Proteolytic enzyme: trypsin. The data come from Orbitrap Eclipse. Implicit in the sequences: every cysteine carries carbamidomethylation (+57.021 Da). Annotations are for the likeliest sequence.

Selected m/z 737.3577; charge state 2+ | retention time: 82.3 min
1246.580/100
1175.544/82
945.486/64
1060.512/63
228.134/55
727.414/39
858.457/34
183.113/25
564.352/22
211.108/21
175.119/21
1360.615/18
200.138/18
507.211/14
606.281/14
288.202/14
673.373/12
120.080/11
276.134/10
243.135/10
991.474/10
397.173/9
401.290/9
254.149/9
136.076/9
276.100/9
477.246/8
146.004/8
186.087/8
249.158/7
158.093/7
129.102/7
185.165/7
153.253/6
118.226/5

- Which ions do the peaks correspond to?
  immonium Y (136.08); y1-NH3 (158.09); y1 (175.12); int. NA (186.09); a2 (200.14); b2-NH3 (211.11); b2 (228.13); y2 (288.20); b4-NH3 (397.17); y3 (401.29); y4 (564.35); y5 (727.41); y6 (858.46); y7 (945.49); y8 (1060.51); y9 (1175.54); y10 (1246.58); y11 (1360.62)

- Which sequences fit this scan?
  LNADDSMYYILR
Reliability: almost certain

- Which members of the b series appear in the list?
  b2.